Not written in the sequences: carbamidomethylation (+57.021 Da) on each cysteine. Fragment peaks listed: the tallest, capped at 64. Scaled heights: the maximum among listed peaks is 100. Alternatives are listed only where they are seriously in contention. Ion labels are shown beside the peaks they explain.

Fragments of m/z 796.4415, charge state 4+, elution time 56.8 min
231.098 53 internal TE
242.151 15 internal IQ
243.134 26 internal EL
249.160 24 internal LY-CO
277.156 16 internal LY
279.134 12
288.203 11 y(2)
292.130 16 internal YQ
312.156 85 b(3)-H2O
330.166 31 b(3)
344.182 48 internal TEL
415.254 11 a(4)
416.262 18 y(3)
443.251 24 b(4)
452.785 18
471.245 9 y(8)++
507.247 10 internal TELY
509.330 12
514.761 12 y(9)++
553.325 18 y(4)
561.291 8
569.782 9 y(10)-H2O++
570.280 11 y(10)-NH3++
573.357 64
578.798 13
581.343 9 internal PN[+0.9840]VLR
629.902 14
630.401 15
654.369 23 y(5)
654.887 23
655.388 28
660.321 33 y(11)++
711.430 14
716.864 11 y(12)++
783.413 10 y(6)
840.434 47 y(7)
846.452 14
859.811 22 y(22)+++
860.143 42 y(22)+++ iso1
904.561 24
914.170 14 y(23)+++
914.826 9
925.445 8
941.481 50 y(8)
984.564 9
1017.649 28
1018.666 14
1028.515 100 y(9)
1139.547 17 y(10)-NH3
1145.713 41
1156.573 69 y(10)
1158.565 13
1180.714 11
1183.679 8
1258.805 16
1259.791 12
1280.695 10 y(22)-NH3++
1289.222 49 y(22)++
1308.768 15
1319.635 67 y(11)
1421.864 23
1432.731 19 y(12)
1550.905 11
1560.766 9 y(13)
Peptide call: VTELYPN[+0.9840]VLRPLLIQIYQSTGETHQIR, favoured; alternatively VTELYPNVLRPLLIQ[+0.9840]IYQSTGETHQIR, outside chance
The fragments leave the site open.
Neutral mass: 3181.737 Da

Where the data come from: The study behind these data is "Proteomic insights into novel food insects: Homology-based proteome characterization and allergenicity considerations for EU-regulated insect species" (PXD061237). Experimental condition: material: dried whole insect powder. Digestion enzyme: trypsin. The experiment used Q Exactive HF as its mass spectrometer.